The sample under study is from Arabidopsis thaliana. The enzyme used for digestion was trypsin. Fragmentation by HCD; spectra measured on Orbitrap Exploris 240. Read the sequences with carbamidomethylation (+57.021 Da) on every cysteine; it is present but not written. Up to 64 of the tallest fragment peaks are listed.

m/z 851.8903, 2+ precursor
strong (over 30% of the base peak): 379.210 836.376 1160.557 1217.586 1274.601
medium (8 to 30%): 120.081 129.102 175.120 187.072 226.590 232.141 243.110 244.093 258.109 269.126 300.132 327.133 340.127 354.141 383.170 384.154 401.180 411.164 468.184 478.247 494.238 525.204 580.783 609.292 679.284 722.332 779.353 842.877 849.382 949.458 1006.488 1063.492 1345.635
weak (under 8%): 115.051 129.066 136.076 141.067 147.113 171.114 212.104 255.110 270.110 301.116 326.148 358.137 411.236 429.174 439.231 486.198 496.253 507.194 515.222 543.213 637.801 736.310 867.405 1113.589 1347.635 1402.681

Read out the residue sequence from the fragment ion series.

A neutral mass of 1701.766 Da follows from the precursor at m/z 851.8903 with charge 2+.

y series, C-terminal residue first, counted from water plus a proton (19.018):
y1 175.120: +156.102 = R
y2 232.141: +57.021 = G
y3 379.210: +147.069 = F
y4 494.238: +115.028 = D
y6 722.332: +228.094 = possibly D + L/I, or E + V, or M + P, or N + N
y7 779.353: +57.021 = G
y8 836.376: +57.023 = G
y9 949.458: +113.082 = L/I
y10 1006.488: +57.030 = G
y11 1063.492: +57.004 = G
y12 1160.557: +97.065 = P
y13 1217.586: +57.029 = G
y14 1274.601: +57.015 = G
y15 1345.635: +71.034 = A
Last y ion to whole peptide (MH+): 357.14 = a gap of unknown composition

The b series is read from the N-terminus and starts from a proton (1.007):
b ion 115.051: +114.044 = possibly N, or G + G
b ion 244.093: +129.042 = possibly E
b ion 301.116: +57.023 = G
b ion 358.137: +57.021 = G
b ion 429.174: +71.037 = A
b ion 486.198: +57.024 = G
b ion 543.213: +57.015 = G
b ion 867.405: +324.192 = a gap of unknown composition

Putting the steps together: (114.044 Da)(129.042 Da)GGAGGPGGLGG(228.094 Da)DFGR. This is not a full sequence. Leu and Ile weigh the same, so both are written L.

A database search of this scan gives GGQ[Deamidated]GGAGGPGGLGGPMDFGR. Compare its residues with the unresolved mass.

114.044: GG, 114.043 by calculation
129.042: Q[Deamidated], 129.043 by calculation
228.094: PM, 228.093 by calculation
Peptide mass: 1701.753 Da (calculated).

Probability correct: 95%
Ions assigned: 836.376 is y8; 1160.557 is y12; 379.210 is y3; 1274.601 is y14; 1217.586 is y13; 580.783 is y12²⁺; 779.353 is y7; 722.332 is y6; 949.458 is y9; 525.204 is b8-H2O; 1006.488 is y10; 232.141 is y2; 468.184 is b7-H2O; 411.164 is b6-H2O; 244.093 is b3; 842.877 is precursor-H2O²⁺; 1063.492 is y11; 175.120 is y1; 120.081 is Imm-F; 187.072 is int. GQ[Deamidated]; 494.238 is y4; 849.382 is b12-H2O; 401.180 is a6; 1345.635 is y15; 243.110 is int. GGAG; 609.292 is y13²⁺; 269.126 is int. GGPG; 679.284 is b10-H2O; 340.127 is b5-H2O; 115.051 is b2; 439.231 is int. PGGLGG; 301.116 is b4; 736.310 is b11-H2O; 543.213 is b8; 212.104 is int. GGP; 358.137 is b5; 486.198 is b7; 429.174 is b6; 637.801 is y14²⁺; 171.114 is int. GL; 867.405 is b12; 515.222 is a8; 129.066 is int. GA